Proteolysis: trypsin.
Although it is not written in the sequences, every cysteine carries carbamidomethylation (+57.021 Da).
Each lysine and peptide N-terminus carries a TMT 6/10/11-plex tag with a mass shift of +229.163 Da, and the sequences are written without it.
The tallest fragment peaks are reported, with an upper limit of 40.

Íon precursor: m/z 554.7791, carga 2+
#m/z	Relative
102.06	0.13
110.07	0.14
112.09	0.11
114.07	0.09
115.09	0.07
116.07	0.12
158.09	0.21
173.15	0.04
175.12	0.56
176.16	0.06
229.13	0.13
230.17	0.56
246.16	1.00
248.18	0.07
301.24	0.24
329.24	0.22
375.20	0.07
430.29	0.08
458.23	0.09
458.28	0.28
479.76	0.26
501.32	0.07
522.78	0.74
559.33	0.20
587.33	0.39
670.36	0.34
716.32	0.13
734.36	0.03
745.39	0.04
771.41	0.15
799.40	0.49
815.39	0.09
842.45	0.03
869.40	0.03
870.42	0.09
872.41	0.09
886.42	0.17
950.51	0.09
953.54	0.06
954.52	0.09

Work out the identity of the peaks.
- y1 +R, 175.12
- y2 +A, 246.16
- y3 +E, 375.20
- b1 +V, 329.24
- b2 +E, 458.28
- b3 +E, 587.33
- b4 +M(+15.99), 734.36
- y1-NH3, 158.09
- y2-NH3, 229.13
- y6-CH4SO, 716.32
- b4-CH4SO, 670.36
- b5-CH4SO, 799.40
- a1, 301.24
- a2, 430.29
- a3, 559.33
- p-CH4SO++, 522.78
- immonium E, 102.06
- immonium R-NH3, 112.09
- whole tag, 230.17

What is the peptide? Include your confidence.
VEEM(+15.99)EAR
Confidence: very strong, 99%
Alternatives: none close

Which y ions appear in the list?
y1, y2 and y3.

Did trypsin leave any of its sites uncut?
Count: 0.